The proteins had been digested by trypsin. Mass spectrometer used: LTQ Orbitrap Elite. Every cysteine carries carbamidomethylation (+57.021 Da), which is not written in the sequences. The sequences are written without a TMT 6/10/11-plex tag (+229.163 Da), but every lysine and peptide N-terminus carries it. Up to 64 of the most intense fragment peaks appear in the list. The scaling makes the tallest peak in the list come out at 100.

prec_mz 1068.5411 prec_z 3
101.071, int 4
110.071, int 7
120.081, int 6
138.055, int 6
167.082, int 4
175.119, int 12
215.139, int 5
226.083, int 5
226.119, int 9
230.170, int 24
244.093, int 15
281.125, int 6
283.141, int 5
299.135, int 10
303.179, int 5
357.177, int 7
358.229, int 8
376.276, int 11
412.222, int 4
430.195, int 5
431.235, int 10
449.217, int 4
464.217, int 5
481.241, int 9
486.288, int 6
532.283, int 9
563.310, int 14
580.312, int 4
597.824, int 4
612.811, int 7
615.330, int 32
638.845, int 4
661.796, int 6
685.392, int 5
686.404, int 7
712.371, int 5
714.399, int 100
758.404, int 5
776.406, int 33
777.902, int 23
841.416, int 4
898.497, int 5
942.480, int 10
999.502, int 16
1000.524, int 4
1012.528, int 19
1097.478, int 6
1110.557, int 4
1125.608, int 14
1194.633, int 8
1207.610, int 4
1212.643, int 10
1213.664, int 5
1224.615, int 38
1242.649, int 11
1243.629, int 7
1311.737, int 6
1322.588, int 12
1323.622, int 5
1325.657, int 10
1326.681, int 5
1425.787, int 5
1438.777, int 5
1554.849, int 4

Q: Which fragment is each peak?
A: b4 (714.399); y11-H3PO4 (1224.615); y6 (776.406); b3 (615.330); tag ion (230.170); b7 (1012.528); y9-H3PO4 (999.502); int(NE) (244.093); b8 (1125.608); y11 (1322.588); y1 (175.119); y8-H3PO4 (942.480); y3 (431.235); b9 (1212.643); int(PSN) (299.135); y12-H3PO4 (1325.657); int(PQ) (226.119); y4 (532.283); b9-H2O (1194.633); b1 (358.229); a4 (686.404); int(QEV) (357.177); y11-H3PO4^2+ (612.811); y11^2+ (661.796); int(PSN-H2O) (281.125); imm F (120.081); y9 (1097.478); b2 (486.288); int(NE-H2O) (226.083); y2 (303.179); int(PQG) (283.141); int(SVNE) (430.195); int(LT) (215.139); int(PSNL) (412.222); imm Q (101.071)

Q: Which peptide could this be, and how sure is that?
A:
- QQEVPSNLSVNELLTPQGPS[Phospho]PFTQQR	0.99